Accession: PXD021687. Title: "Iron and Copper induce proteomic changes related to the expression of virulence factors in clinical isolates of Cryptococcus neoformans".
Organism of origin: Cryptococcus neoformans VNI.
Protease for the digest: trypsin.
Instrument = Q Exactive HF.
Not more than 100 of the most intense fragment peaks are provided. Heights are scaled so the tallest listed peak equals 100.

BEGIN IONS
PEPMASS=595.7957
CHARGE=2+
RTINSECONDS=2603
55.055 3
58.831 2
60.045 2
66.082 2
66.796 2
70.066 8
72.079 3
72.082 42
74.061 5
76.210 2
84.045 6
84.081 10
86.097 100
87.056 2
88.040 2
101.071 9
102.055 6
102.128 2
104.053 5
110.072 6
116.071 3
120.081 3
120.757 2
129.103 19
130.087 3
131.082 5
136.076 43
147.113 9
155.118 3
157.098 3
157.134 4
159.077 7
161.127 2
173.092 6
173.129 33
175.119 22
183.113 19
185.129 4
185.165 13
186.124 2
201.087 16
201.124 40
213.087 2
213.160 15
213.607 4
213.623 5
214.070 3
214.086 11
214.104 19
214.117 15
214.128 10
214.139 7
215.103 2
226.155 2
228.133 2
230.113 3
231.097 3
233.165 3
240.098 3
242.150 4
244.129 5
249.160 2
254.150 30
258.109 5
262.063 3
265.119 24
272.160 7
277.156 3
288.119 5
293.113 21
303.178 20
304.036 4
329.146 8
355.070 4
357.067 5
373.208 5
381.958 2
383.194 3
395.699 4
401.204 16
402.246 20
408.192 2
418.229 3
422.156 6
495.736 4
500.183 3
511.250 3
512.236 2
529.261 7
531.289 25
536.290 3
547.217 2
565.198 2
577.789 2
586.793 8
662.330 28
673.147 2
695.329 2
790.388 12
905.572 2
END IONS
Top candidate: LSAEQMEVQR (firm, 99%)
Elemental formula: C48H83N15O18S; Calculated mass: 1189.5761 Da; Error: +0.6 ppm; Matched intensity: 59%; Bond coverage: 8 of 9; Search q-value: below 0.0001; Protein: Uncharacterized protein (CNAG_03793, J9VNM8); Taxon: Cryptococcus neoformans; Observed mass: 1189.577 Da; Order taken from the database: L1-S2
Annotation:
60.045: immonium S
72.082: immonium V
84.045: immonium E-H2O
86.097: immonium L/I
101.071: immonium Q
102.055: immonium E
104.053: immonium M
131.082: internal-SA-CO
159.077: internal-SA
173.092: internal-AE-CO
173.129: a2+
175.119: y1+
183.113: b2-H2O+
201.087: internal-AE
201.124: b2+
228.133: internal-VQ
230.113: internal-EQ-CO
240.098: internal-EQ-H2O
254.150: b3-H2O+
258.109: internal-EQ
272.160: b3+
288.119: internal-SAE
303.178: y2+
329.146: internal-AEQ
373.208: a4+
383.194: b4-H2O+
395.699: y6++
401.204: b4+
402.246: y3+
495.736: y8++
511.250: b5-H2O+
512.236: b5-NH3+
529.261: b5+
531.289: y4+
586.793: p-H2O++
662.330: y5+
790.388: y6+